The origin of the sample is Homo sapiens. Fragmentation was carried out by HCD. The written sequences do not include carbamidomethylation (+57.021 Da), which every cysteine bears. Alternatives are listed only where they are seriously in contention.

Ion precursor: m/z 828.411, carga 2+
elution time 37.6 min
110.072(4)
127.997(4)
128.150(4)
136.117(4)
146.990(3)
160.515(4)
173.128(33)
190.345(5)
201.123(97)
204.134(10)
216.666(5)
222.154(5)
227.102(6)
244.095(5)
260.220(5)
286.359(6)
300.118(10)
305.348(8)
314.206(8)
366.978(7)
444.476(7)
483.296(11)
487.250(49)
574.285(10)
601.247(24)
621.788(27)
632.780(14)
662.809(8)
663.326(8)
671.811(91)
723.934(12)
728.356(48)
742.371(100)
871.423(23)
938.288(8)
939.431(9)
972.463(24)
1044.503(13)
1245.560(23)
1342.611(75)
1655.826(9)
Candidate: TVLPSN[Deamidated]ATEPASPGEGK
P(correct): 0.99
Formula: C70H114N18O28
Share of listed intensity explained: 78%
Backbone bonds with an ion: 9 of 16
Source protein: Synaptotagmin-1 (SYT1, P21579)
Location: 20-36
Measured neutral mass: 1654.807 Da
Marked peaks: y2 +GK (204.13); y5 +PGE (487.25); y6 +S (574.29); y8 +PA (742.37); y9 +E (871.42); y10 +T (972.46); y13 +SN[Deamidated]A (1245.56); y14 +P (1342.61); y14²⁺ (671.81); y15²⁺ +L (728.36); b2 +TV (201.12); b3 +L (314.21); y14-H2O²⁺ (662.81); a2 (173.13); int(EP) (227.10); int(GEG) (244.10); int(PSN[Deamidated]) (300.12); int(PSN[Deamidated]ATE) (601.25)